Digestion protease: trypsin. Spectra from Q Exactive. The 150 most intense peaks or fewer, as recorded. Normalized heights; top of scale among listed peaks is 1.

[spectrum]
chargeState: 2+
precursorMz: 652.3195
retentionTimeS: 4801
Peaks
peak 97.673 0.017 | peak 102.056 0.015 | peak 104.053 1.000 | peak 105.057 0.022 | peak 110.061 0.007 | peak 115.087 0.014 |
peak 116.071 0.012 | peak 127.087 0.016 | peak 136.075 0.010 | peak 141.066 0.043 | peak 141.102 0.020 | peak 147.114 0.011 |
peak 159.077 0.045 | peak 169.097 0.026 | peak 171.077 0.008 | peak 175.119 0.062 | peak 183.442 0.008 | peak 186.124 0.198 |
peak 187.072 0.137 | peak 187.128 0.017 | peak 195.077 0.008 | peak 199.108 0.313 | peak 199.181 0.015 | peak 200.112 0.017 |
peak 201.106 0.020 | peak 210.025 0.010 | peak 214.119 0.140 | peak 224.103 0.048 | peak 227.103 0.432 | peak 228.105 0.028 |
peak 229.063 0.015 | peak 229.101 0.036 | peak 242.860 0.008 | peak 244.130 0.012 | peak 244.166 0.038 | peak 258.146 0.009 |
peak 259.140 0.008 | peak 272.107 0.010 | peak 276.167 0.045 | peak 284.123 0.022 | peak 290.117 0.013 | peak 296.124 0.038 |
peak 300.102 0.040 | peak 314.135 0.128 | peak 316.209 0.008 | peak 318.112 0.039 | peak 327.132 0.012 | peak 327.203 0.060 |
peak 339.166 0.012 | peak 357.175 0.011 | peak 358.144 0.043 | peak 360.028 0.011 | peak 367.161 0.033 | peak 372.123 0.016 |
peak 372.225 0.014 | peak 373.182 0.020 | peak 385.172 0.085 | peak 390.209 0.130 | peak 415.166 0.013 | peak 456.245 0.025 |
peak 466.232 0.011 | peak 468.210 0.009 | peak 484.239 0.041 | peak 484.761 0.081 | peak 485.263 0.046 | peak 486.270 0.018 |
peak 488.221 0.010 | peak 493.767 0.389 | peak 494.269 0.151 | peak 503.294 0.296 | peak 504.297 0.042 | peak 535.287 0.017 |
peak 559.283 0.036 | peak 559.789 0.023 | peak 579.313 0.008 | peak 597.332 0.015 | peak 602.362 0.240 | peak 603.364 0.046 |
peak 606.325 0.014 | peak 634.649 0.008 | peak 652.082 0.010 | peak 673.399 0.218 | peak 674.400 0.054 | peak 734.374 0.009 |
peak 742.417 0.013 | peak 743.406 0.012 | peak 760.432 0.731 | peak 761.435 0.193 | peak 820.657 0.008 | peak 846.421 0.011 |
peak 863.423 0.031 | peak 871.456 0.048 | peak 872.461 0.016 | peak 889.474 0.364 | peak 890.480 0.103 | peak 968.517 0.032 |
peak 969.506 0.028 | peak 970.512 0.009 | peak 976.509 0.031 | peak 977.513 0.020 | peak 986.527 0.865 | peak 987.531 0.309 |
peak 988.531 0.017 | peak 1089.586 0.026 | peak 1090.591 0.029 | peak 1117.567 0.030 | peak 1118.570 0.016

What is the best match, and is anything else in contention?
ADMPESAVLNTR
Estimated probability: 99%

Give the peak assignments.
102.06 imm(E), 104.05 imm(M), 105.06 imm(M) iso1, 159.08 a2, 175.12 y1, 187.07 b2, 199.11 int(PE-CO), 200.11 int(PE-CO) iso1, 201.11 int(MP-CO), 227.10 int(PE), 228.11 int(PE) iso1, 229.10 int(MP), 258.15 int(SAV), 259.14 y2-NH3, 276.17 y2, 290.12 a3, 296.12 int(PES-H2O), 300.10 b3-H2O, 314.14 int(PES), 318.11 b3, 327.20 int(VLN), 358.14 int(MPE), 373.18 y3-NH3, 385.17 int(PESA), 390.21 y3, 415.17 b4, 484.24 int(PESAV), 484.76 y9-H2O^2+, 485.26 y9-H2O^2+ iso1, 493.77 y9^2+, 494.27 y9^2+ iso1, 503.29 y4, 504.30 y4 iso1, 559.28 y10^2+, 559.79 y10^2+ iso1, 602.36 y5, 603.36 y5 iso1, 673.40 y6, 674.40 y6 iso1, 742.42 y7-H2O, 743.41 y7-NH3, 760.43 y7, 761.44 y7 iso1, 871.46 y8-H2O, 872.46 y8-H2O iso1, 889.47 y8, 890.48 y8 iso1, 968.52 y9-H2O, 969.51 y9-NH3, 970.51 y9-NH3 iso1, 986.53 y9, 987.53 y9 iso1, 988.53 y9 iso2, 1117.57 y10, 1118.57 y10 iso1

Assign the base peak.
That peak, m/z 104.053, is imm(M): the immonium ion of methionine.

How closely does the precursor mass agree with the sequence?
Calculated m/z 652.3192 implies an error of +0.5 ppm.

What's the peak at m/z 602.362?
Ion y5 is the peak at m/z 602.362: the last 5 residues (VLNTR), charge 1+.

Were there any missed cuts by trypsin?
The peptide contains none.